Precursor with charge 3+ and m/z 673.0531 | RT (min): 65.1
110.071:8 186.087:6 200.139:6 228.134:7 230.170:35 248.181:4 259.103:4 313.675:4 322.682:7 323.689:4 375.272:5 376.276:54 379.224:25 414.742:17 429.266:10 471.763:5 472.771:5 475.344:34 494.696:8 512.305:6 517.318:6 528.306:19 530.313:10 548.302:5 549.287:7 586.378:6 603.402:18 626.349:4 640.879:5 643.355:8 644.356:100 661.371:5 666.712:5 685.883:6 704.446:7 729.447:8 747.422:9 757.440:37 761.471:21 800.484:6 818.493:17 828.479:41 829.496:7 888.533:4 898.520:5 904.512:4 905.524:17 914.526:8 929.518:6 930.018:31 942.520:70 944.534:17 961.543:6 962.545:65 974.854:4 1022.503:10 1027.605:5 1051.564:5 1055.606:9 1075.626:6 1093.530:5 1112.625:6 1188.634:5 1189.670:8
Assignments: b5 (644.356), b8 (942.520), y8 (962.545), y1 (376.276), b7 (828.479), b6 (757.440), cleaved tag (230.170), y2 (475.344), y5 (761.471), y3 (603.402), y7 (905.524), y8-H2O (944.534), y6 (818.493), b3 (429.266), b4 (530.313), b9 (1055.606), y10 (1189.670), a8 (914.526), a6 (729.447), y4 (704.446), internal NL (228.134), internal NL-CO (200.139), y9 (1075.626), y6-H2O (800.484), y3-NH3 (586.378), internal AN (186.087), b4-H2O (512.305), b10 (1112.625), a9 (1027.605), y8-H2O++ (472.771), b5-H2O (626.349), internal GSGG (259.103)
Putative peptide: [TMT6plex]-AGATNLANIGSGGTQVK[TMT6plex]
Match confidence: 0.99
Could also be: none
Modifications: a TMT 6/10/11-plex tag on the N-terminus and a TMT 6/10/11-plex tag on K17
Monoisotopic mass: 2016.1369 Da
Precursor mass error: +0.3 ppm
Explained intensity: 72%
Cleavages seen: 14 of 16
Order not shown by the fragments: A1-A3

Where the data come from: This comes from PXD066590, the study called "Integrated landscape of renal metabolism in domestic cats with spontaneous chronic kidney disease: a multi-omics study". Taxon: Felis catus. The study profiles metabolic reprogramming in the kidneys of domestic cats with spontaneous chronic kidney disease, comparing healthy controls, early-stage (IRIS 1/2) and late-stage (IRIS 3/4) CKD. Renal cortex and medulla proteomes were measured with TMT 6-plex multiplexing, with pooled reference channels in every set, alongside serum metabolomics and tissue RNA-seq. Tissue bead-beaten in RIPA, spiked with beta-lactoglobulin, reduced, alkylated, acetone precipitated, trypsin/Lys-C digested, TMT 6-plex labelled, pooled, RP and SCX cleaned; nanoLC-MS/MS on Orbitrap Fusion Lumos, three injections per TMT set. Conditions of this sample: material: kidney medulla. Digestion was done with trypsin. The mass spectrometer used for acquisition was Orbitrap Fusion Lumos.